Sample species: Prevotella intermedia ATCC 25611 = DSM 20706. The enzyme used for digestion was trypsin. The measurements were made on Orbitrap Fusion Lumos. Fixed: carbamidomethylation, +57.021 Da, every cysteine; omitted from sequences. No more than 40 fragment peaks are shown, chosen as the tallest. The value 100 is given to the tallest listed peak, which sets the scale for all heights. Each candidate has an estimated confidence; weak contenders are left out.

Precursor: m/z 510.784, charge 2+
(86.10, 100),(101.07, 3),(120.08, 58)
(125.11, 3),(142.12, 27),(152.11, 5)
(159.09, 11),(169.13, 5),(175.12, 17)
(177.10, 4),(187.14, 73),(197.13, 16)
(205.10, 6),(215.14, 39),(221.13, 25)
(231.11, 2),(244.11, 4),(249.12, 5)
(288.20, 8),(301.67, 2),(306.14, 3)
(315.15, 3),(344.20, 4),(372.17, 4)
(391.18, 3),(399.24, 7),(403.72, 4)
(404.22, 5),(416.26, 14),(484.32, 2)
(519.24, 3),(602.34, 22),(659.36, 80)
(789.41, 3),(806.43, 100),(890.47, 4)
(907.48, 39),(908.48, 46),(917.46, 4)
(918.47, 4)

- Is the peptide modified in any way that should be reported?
  No, none to report.

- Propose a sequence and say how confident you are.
  ITFGWQLR - confident

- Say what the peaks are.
  y1 175.12 | y2 288.20 | y3 416.26 | y4 602.34 | y4++ 301.67 | y5 659.36 | y6 806.43 | y6++ 403.72 | y7 907.48 | b2 215.14 | y3-NH3 399.24 | y6-NH3 789.41 | b2-H2O 197.13 | b3-H2O 344.20 | a2 187.14 | FG-CO internal 177.10 | FG internal 205.10 | TF-CO internal 221.13 | TF-H2O internal 231.11 | GW internal 244.11 | TF internal 249.12 | TFG internal 306.14 | WQ internal 315.15 | GWQ internal 372.17 | FGW internal 391.18 | FGWQ internal 519.24 | imm(L/I) 86.10 | imm(Q) 101.07 | imm(F) 120.08 | imm(W) 159.09

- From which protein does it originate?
  Peptidase (CTM50_07805, A0A246EVP6), residues 424 to 431 (shared; other genes: 12).

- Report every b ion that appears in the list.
  b2.

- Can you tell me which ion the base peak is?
  The peak at m/z 86.10 is imm(L/I): the immonium ion of leucine or isoleucine.

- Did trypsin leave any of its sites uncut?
  Missed cleavages: none.